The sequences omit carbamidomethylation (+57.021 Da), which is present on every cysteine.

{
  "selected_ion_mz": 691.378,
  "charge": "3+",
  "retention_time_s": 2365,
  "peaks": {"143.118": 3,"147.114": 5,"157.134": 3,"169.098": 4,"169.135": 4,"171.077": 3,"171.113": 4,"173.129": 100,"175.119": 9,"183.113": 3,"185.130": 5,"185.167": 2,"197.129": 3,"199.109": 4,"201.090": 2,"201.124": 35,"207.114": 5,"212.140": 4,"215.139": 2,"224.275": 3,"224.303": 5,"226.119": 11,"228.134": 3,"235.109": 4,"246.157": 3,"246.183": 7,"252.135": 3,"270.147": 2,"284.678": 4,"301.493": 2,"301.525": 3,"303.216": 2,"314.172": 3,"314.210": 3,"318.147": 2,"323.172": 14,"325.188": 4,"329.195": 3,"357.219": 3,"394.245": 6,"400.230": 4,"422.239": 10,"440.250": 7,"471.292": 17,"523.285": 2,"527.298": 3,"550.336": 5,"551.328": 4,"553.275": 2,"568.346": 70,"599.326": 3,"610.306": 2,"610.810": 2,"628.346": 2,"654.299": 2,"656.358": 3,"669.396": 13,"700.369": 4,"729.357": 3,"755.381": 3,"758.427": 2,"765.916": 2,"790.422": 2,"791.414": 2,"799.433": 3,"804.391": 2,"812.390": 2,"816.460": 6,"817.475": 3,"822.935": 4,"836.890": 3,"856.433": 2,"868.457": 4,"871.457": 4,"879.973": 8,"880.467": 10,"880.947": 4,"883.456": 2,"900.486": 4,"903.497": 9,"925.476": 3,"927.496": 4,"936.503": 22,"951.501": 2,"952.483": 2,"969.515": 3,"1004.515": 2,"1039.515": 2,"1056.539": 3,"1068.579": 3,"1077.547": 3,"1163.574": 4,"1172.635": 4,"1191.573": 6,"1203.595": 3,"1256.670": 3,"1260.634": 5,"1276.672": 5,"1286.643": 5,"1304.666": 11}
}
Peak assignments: 147.114 is y1, 169.098 is int(PA), 171.113 is int(TP-28), 173.129 is a2, 183.113 is b2-18, 199.109 is int(TP), 201.124 is b2, 207.114 is int(SF-28), 226.119 is int(PQ), 228.134 is int(LN), 235.109 is int(SF), 246.183 is y2, 252.135 is int(TPA-18), 270.147 is int(TPA), 284.678 is y5(2+), 314.210 is b3, 323.172 is int(PPQ), 325.188 is int(PQV), 357.219 is y3-17, 400.230 is b7(2+), 422.239 is int(PPQV), 471.292 is y4, 551.328 is y5-17, 568.346 is y5, 628.346 is y12-18(2+), 669.396 is y6, 765.916 is y14(2+), 799.433 is b7, 816.460 is y7, 822.935 is y15(2+), 871.457 is y16-17(2+), 879.973 is y16(2+), 880.467 is y16(2+) isotope, 883.456 is b8-17, 900.486 is b8, 903.497 is y8, 927.496 is y17-18(2+), 936.503 is y17(2+), 1068.579 is b10, 1172.635 is y11, 1256.670 is b12
Proposed peptide: TVLNNTRTPATSFTPPQVK (prob. 0.99)
Mods: none
Molecular formula: C91H150N26O29
Monoisotopic mass: 2071.1062 Da
Matched intensity: 68%
Backbone bonds with an ion: 14 of 18
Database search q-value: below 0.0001
Protein: ABC transporter substrate-binding protein (OGH68_23870, A0ABY6IDD0)
Position in protein: 332-350
Organism: Streptomyces peucetius
Precursor neutral mass: 2071.112 Da
Order not shown by the fragments: T1-V2, T6-R7, P9-A10, P16-Q17

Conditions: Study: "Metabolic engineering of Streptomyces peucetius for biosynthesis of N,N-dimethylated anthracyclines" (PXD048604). organism=Streptomyces peucetius subsp. caesius. Cleaved with trypsin. Note that the data were acquired on Q Exactive HF with HCD fragmentation.